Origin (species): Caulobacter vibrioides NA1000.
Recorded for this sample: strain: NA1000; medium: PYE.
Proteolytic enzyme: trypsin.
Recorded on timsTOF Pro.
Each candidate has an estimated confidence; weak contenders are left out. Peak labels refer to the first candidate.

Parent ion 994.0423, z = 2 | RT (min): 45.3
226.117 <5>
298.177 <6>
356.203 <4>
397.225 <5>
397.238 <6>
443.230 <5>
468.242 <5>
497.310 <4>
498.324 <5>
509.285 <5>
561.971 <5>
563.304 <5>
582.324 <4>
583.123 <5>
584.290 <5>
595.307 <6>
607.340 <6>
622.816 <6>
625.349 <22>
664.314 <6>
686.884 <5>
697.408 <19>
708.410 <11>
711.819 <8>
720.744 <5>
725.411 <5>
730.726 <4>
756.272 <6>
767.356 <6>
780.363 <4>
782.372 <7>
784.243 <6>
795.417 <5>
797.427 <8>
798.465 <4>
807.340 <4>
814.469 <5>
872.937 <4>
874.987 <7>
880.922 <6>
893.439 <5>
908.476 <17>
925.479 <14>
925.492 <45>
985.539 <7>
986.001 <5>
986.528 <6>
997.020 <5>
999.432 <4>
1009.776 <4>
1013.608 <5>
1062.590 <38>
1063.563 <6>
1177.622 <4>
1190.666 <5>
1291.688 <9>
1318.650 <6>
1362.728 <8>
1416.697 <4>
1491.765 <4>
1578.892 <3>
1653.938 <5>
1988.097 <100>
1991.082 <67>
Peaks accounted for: y5 595.307 | y6 +L 708.410 | y10 1062.590 | y11 +Q 1190.666 | y12 +T 1291.688 | y13 +A 1362.728 | y14 +E 1491.765 | b3 +SPI 298.177 | b4 +V 397.238 | b6 +VE 625.349 | b8 +AT 797.427 | b9 +Q 925.492 | b16 1578.892 | b6-H2O 607.340 | b9-NH3 908.476 | precursor-NH3^2 985.539
Sequence: SPIVVEATQPSAVLSVAYR (99%)
Modifications: none | Mass error: -4.3 ppm | Share of listed intensity explained: 32% | Backbone bonds with an ion: 10 of 18 | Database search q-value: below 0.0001 | Protein: Putative outer membrane protein CC_0351 (CC_0351, Q9AB80) | Neutral mass: 1986.070 Da | Order not fixed by the main ion series: S1-I3, P10-V13, S15-V16, A17-R19